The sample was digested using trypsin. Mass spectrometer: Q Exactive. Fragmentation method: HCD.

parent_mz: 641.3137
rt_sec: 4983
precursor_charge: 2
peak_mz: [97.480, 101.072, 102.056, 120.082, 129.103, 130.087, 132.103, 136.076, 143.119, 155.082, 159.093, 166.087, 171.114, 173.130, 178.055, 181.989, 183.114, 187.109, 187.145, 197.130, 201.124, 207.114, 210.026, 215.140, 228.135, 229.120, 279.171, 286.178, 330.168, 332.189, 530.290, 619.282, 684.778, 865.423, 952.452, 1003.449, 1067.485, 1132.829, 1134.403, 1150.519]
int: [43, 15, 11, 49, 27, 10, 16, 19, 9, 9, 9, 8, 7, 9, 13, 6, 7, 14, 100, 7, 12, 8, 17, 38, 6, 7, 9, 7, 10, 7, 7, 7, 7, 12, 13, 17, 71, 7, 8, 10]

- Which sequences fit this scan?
  TLDSWRDEFL, very high

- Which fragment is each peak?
  132.103 → y1
279.171 → y2
865.423 → y6
952.452 → y7
1067.485 → y8
215.140 → b2
330.168 → b3
1003.449 → b8
1150.519 → b9
197.130 → b2-18
187.145 → a2
201.124 → internal LD-28
229.120 → internal LD
102.056 → immonium E
120.082 → immonium F
159.093 → immonium W

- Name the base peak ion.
  The m/z 187.145 peak is a2, meaning the first 2 residues (TL), charge 1+, minus CO.